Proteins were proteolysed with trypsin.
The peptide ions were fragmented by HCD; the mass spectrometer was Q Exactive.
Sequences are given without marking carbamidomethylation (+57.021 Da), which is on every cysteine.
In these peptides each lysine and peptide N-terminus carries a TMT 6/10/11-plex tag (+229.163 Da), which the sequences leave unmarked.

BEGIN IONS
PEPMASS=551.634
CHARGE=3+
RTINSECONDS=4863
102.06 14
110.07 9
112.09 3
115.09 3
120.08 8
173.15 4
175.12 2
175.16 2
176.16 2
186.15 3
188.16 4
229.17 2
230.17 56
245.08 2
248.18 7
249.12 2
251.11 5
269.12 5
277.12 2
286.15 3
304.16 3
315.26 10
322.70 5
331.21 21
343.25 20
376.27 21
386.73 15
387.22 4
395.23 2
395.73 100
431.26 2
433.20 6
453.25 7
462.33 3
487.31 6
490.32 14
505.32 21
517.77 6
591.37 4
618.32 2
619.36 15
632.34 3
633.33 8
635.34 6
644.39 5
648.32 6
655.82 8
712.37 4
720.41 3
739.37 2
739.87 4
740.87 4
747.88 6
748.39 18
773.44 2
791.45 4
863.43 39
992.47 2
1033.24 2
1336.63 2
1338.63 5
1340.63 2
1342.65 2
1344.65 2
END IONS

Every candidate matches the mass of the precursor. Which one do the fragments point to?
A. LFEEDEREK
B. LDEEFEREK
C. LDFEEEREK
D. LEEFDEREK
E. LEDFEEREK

Option: A; peptide: LFEEDEREK.

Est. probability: 0.99
Peak assignments:
m/z 102.06: immonium E
m/z 112.09: immonium R-17
m/z 120.08: immonium F
m/z 230.17: tag ion
m/z 245.08: int ED
m/z 249.12: int FE-28
m/z 277.12: int FE
m/z 286.15: int ER
m/z 315.26: a(1)
m/z 322.70: y(3)-17^2+
m/z 331.21: y(3)^2+
m/z 343.25: b(1)
m/z 376.27: y(1)
m/z 386.73: y(4)-18^2+
m/z 387.22: y(4)-17^2+
m/z 395.73: y(4)^2+
m/z 453.25: y(5)^2+
m/z 462.33: a(2)
m/z 487.31: y(2)-18
m/z 490.32: b(2)
m/z 505.32: y(2)
m/z 517.77: y(6)^2+
m/z 591.37: a(3)
m/z 619.36: b(3)
m/z 644.39: y(3)-17
m/z 655.82: y(8)^2+
m/z 773.44: y(4)-17
m/z 863.43: b(5)
m/z 992.47: b(6)